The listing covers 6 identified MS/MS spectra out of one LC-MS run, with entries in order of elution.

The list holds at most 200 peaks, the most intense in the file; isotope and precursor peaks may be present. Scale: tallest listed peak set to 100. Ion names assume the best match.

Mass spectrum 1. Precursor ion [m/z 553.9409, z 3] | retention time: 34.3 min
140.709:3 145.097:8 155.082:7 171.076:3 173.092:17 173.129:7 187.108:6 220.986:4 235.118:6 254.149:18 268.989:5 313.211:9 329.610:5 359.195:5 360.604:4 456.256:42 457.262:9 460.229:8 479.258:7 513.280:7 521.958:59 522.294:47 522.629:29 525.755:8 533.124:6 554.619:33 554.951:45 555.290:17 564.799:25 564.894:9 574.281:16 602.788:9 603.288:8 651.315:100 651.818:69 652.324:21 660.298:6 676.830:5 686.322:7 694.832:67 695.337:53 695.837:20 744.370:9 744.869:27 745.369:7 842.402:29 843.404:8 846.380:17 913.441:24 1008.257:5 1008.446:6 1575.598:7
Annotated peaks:
456.256  y4
842.402  y8
913.441  y9 +A
525.755  y10^2+ +H
574.281  y11^2+ +P
694.832  y14^2+ +SPG
744.370  y15^2+ +V
173.092  b2 +AT
359.195  b4 +VS
602.788  b13^2+
651.315  b14^2+ +P
686.322  y14-17^2+
155.082  b2-18
254.149  b3-18
145.097  a2
187.108  internal-VS
235.118  internal-PH
457.262  y4 isotope
603.288  b13^2+ isotope
651.818  b14^2+ isotope
652.324  b14^2+ 2nd isotope
695.337  y14^2+ isotope
695.837  y14^2+ 2nd isotope
843.404  y8 isotope
Matches:
1. ATVSPGPHAGEAEPPSR - confident
Precursor error: -0.2 ppm

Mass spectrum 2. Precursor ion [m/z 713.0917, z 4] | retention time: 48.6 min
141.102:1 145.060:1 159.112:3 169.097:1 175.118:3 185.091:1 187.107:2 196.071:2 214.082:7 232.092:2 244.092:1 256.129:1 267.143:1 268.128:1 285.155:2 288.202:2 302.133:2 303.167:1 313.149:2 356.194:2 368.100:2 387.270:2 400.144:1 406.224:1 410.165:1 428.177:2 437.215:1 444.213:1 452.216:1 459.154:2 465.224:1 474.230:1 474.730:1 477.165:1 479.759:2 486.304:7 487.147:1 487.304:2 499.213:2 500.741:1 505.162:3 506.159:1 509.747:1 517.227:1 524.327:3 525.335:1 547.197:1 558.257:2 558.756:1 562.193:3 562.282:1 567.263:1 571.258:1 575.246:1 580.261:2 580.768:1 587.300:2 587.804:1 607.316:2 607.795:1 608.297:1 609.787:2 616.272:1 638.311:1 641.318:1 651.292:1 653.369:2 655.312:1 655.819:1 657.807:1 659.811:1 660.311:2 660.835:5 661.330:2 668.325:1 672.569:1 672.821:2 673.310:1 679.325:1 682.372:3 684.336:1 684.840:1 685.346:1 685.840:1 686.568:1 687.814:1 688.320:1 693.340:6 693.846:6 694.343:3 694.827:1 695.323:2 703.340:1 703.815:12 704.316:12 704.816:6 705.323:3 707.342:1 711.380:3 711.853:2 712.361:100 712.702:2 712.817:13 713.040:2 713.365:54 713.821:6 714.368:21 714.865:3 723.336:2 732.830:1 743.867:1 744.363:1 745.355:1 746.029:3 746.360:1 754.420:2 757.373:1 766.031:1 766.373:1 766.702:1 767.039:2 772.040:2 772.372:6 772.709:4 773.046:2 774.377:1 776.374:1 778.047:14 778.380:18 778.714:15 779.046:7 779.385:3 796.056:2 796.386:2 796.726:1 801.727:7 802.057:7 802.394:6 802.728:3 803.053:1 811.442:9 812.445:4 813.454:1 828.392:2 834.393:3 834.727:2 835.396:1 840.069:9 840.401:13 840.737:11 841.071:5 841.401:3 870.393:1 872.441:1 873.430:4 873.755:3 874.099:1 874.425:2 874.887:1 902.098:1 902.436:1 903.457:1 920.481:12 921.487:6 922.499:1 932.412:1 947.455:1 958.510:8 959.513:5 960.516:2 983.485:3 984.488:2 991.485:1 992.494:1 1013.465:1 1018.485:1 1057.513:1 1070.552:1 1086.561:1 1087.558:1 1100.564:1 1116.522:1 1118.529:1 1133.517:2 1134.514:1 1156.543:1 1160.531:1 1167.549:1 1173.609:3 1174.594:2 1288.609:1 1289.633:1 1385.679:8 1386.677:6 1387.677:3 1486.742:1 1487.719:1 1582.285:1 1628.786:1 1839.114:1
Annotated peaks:
175.118  y1 +R
288.202  y2 +L
387.270  y3 +V
524.327  y4 +H
653.369  y5 +E
754.420  y6 +T
811.442  y7 +G
406.224  y7^2+
958.510  y8 +F
479.759  y8^2+
1086.561  y9 +Q
1173.609  y10 +S
587.300  y10^2+
1288.609  y11 +D
1385.679  y12 +P
693.340  y12^2+
1486.742  y13 +T
743.867  y13^2+
778.047  y20^3+
801.727  y21^3+ +A
840.069  y22^3+ +D
902.098  y24^3+ +SV
145.060  b2 +GS
232.092  b3 +S
517.227  b6 +VDA
684.336  y12-18^2+
214.082  b3-18
313.149  b4-18
428.177  b5-18
499.213  b6-18
947.455  b10-17
474.230  b10-17^2+
723.336  b14-18^2+
141.102  internal-AP-28
159.112  internal-SV-28
169.097  internal-AP
187.107  internal-SV
302.133  internal-SVD
437.215  internal-HTTP
575.246  internal-PDSQF
608.297  internal-PPRPC(cam)
745.355  internal-PPRPC(cam)H
474.730  b10-17^2+ isotope
525.335  y4 isotope
587.804  y10^2+ isotope
684.840  y12-18^2+ isotope
685.346  y12-18^2+ 2nd isotope
693.846  y12^2+ isotope
694.343  y12^2+ 2nd isotope
744.363  y13^2+ isotope
746.360  internal-PPRPC(cam)H isotope
778.380  y20^3+ isotope
778.714  y20^3+ 2nd isotope
779.046  y20^3+ 3rd isotope
802.057  y21^3+ isotope
802.394  y21^3+ 2nd isotope
802.728  y21^3+ 3rd isotope
812.445  y7 isotope
813.454  y7 2nd isotope
840.401  y22^3+ isotope
840.737  y22^3+ 2nd isotope
841.071  y22^3+ 3rd isotope
902.436  y24^3+ isotope
959.513  y8 isotope
960.516  y8 2nd isotope
1087.558  y9 isotope
1386.677  y12 isotope
1387.677  y12 2nd isotope
Matches:
1. GSSVDAPPRPC(cam)HTTPDSQFGTEHVLR isolated at M+1 - fairly confident

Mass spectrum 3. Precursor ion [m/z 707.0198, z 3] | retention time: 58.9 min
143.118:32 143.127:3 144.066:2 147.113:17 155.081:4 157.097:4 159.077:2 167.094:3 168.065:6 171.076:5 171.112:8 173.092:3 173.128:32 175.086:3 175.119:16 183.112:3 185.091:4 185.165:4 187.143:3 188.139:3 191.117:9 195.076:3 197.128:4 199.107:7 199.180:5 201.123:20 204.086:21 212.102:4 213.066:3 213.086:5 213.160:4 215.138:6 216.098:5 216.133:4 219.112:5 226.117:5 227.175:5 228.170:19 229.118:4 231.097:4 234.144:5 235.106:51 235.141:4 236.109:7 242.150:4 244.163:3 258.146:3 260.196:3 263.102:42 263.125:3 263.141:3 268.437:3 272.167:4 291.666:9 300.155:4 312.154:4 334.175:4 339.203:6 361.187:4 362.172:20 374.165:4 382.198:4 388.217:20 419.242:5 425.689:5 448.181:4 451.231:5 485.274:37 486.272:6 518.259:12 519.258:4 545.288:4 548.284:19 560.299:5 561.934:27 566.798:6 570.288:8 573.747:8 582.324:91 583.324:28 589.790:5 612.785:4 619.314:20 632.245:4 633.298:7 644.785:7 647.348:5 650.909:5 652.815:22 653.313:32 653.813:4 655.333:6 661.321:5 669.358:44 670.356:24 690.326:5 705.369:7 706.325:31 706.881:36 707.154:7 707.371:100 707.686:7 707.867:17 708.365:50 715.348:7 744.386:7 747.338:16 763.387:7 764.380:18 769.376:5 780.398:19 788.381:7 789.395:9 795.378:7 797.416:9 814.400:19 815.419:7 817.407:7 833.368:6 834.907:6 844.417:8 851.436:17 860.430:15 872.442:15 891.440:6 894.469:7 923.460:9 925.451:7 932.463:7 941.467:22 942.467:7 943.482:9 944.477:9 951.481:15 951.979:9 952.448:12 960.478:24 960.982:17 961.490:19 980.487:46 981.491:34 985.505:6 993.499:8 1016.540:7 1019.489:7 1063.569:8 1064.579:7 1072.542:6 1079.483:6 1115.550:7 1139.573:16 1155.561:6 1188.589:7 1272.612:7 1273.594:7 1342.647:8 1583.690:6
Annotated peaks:
147.113  y1 +K
234.144  y2 +S
388.217  y4 +PG
485.274  y5 +P
582.324  y6 +P
291.666  y6^2+
669.358  y7 +S
797.416  y8 +Q
941.467  y10 +GS
1139.573  y12 +PT
570.288  y12^2+
263.102  b2 +DF
362.172  b3 +V
780.398  b7
851.436  b8 +A
980.487  b9 +Q(deam)
589.790  b11^2+ +PT
769.376  b15^2+
216.133  y2-18
923.460  y10-18
661.321  y14-18^2+
993.499  y20-18^2+
652.815  b13-18^2+
653.313  b13-17^2+
235.106  a2
334.175  a3
143.118  internal-VA-28
155.081  internal-PG
157.097  internal-SP-28
159.077  internal-TG
171.112  internal-VA
185.091  internal-SP
199.107  internal-PT
216.098  internal-SQ
374.165  internal-TGSQ
419.242  internal-APHL
451.231  internal-HLAQ(deam)
548.284  internal-PHLAQ(deam)
236.109  a2 isotope
486.272  y5 isotope
583.324  y6 isotope
653.813  b13-17^2+ isotope
670.356  y7 isotope
942.467  y10 isotope
981.491  b9 isotope
Matches:
1. DFVAPHLAQ(deam)PTGSQSPPPGSK - confident
Precursor error: -0.3 ppm

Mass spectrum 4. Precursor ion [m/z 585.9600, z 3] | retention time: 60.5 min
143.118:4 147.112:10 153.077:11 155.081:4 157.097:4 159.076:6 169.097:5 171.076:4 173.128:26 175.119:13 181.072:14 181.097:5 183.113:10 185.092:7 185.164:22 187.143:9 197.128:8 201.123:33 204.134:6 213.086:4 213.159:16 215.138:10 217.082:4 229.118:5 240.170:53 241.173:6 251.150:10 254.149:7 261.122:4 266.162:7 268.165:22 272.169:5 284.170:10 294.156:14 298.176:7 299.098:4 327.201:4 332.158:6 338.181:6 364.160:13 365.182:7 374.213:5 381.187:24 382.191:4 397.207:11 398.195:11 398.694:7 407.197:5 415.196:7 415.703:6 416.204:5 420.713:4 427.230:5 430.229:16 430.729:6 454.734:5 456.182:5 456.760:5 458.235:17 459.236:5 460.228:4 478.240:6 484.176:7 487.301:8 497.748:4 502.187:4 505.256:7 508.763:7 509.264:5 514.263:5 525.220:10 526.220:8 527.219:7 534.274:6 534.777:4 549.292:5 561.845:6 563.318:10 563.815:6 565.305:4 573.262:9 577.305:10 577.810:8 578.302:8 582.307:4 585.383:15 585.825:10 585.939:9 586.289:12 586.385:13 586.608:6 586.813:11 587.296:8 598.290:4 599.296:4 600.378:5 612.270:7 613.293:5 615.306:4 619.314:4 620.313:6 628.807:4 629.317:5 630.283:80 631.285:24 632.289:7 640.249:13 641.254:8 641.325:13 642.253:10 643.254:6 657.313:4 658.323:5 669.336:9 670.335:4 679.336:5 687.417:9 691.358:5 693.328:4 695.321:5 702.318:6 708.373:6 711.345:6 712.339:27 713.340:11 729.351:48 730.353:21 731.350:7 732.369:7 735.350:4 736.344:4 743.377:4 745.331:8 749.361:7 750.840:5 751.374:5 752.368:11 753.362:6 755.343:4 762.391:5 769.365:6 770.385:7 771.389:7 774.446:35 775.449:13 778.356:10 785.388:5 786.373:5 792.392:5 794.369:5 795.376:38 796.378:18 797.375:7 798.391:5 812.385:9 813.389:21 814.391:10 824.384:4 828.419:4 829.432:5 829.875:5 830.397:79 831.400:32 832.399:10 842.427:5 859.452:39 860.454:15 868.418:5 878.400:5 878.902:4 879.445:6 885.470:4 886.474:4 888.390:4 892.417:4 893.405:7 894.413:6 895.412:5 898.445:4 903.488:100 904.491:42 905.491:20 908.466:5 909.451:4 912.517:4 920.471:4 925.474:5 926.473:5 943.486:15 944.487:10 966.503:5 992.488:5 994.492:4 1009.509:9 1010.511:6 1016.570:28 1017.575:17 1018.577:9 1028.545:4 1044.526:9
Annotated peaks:
147.112  y1 +K
284.170  y2 +H
458.235  y4 +SS
573.262  y5 +D
630.283  y6 +G
729.351  y7 +V
365.182  y7^2+
830.397  y8 +T
415.703  y8^2+
943.486  y9 +L
1044.526  y10 +T
459.236  y13^3+ +PYA
181.072  b1 +(carb)-H
294.156  b2 +L
381.187  b3 +S
478.240  b4 +P
712.339  b6 +YA
813.389  b7 +T
407.197  b7^2+
514.263  b9^2+ +LT
612.270  y6-18
711.345  y7-18
812.385  y8-18
925.474  y9-18
679.336  y13-18^2+
460.228  b4-18
795.376  b7-18
398.195  b7-18^2+
908.466  b8-18
454.734  b8-18^2+
1009.509  b9-18
505.256  b9-18^2+
153.077  a1
266.162  a2
785.388  a7
298.176  internal-LSP
332.158  internal-PYA
382.191  b3 isotope
398.694  b7-18^2+ isotope
416.204  y8^2+ isotope
631.285  y6 isotope
632.289  y6 2nd isotope
713.340  b6 isotope
730.353  y7 isotope
731.350  y7 2nd isotope
796.378  b7-18 isotope
797.375  b7-18 2nd isotope
814.391  b7 isotope
831.400  y8 isotope
832.399  y8 2nd isotope
926.473  y9-18 isotope
944.487  y9 isotope
1010.511  b9-18 isotope
Matches:
1. (carb)-HLSPYATLTVGDSSHK - confident
Precursor error: -0.3 ppm

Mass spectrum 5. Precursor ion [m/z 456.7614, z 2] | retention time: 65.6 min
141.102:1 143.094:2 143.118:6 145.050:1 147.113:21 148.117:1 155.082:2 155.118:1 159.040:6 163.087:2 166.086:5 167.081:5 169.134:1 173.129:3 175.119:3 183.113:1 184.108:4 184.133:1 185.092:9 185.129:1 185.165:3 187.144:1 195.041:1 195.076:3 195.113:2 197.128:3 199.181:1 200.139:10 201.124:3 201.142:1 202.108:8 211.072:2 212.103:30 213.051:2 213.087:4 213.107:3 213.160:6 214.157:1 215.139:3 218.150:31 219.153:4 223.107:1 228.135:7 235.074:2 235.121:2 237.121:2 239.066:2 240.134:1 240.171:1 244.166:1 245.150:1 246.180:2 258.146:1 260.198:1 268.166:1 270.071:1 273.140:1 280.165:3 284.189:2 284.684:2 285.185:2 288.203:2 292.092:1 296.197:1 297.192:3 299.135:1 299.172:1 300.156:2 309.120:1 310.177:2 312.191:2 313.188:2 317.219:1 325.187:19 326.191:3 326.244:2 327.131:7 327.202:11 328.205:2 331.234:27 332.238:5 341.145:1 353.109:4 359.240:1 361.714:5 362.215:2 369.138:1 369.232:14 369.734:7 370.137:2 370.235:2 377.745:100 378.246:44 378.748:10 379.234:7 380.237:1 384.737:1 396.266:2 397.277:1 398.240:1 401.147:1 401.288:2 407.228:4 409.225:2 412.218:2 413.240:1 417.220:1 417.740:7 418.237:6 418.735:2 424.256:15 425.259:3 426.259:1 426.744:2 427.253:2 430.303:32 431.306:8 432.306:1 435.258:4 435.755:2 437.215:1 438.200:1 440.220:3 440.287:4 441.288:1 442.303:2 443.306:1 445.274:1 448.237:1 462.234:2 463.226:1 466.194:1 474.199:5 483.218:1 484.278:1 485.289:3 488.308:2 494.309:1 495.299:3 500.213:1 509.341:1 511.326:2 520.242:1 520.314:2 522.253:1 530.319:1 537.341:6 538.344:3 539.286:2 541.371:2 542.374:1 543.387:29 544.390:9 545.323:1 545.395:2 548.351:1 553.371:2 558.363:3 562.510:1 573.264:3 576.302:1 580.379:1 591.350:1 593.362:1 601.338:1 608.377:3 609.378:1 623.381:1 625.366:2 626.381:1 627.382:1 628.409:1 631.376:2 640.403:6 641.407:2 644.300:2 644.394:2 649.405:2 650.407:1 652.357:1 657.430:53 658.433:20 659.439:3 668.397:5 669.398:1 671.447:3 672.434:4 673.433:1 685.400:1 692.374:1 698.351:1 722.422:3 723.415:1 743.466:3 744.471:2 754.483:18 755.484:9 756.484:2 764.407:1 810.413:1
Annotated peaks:
147.113  y1 +K
218.150  y2 +A
331.234  y3 +I
430.303  y4 +V
543.387  y5 +I
657.430  y6 +N
754.483  y7 +P
377.745  y7^2+
159.040  b1 +(carb)-D
370.137  b3 +PN
483.218  b4 +I
200.139  y2-18
201.124  y2-17
640.403  y6-17
369.232  y7-17^2+
353.109  b3-17
466.194  b4-17
184.108  internal-PN-28
185.129  internal-IA
185.165  internal-IV-28
212.103  internal-PN
213.160  internal-IV
228.135  internal-NI
325.187  internal-PNI
326.244  internal-IVI
327.202  internal-NIV
424.256  internal-PNIV
440.287  internal-NIVI
537.341  internal-PNIVI
608.377  internal-PNIVIA
148.117  y1 isotope
201.142  y2-18 isotope
213.107  internal-PN isotope
219.153  y2 isotope
326.191  internal-PNI isotope
328.205  internal-NIV isotope
332.238  y3 isotope
369.734  y7-17^2+ isotope
370.235  y7-17^2+ 2nd isotope
378.246  y7^2+ isotope
378.748  y7^2+ 2nd isotope
425.259  internal-PNIV isotope
426.259  internal-PNIV 2nd isotope
431.306  y4 isotope
432.306  y4 2nd isotope
441.288  internal-NIVI isotope
538.344  internal-PNIVI isotope
544.390  y5 isotope
545.395  y5 2nd isotope
609.378  internal-PNIVIA isotope
641.407  y6-17 isotope
658.433  y6 isotope
659.439  y6 2nd isotope
755.484  y7 isotope
756.484  y7 2nd isotope
Matches:
1. (carb)-DPNIVIAK - confident
Precursor error: +0.7 ppm

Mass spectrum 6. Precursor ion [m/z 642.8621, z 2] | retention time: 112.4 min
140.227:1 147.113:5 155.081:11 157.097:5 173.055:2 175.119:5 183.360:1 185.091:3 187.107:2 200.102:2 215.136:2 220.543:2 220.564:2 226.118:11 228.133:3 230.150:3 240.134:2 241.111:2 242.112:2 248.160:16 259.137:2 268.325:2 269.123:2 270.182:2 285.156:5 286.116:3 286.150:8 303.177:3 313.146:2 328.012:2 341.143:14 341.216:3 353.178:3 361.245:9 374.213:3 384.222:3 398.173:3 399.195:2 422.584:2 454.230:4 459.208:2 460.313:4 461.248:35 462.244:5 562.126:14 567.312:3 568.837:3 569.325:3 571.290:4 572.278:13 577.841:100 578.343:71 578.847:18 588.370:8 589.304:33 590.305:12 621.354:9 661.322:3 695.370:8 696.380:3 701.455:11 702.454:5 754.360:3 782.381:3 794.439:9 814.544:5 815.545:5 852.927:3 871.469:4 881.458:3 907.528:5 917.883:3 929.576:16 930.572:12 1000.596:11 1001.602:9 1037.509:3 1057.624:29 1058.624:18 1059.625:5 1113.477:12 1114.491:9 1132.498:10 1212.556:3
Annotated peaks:
147.113  y1 +K
248.160  y2 +T
361.245  y3 +L
460.313  y4 +V
588.370  y5 +Q
701.455  y6 +L
814.544  y7 +L
1000.596  y9 +AD
1057.624  y10 +G
577.841  y11^2+ +P
230.150  y2-18
568.837  y11-18^2+
569.325  y11-17^2+
200.102  a2
155.081  internal-PG
226.118  internal-PGA
228.133  internal-QV
341.143  internal-PGAD
341.216  internal-LQV
454.230  internal-PGADL
567.312  internal-PGADLL
578.343  y11^2+ isotope
578.847  y11^2+ 2nd isotope
702.454  y6 isotope
815.545  y7 isotope
1001.602  y9 isotope
1058.624  y10 isotope
1059.625  y10 2nd isotope
Matches:
1. (carb)-SPGADLLQVLTK - confident
Precursor error: +0.9 ppm

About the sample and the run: The material is from Homo sapiens. Proteins were digested with trypsin. Fragmented using HCD.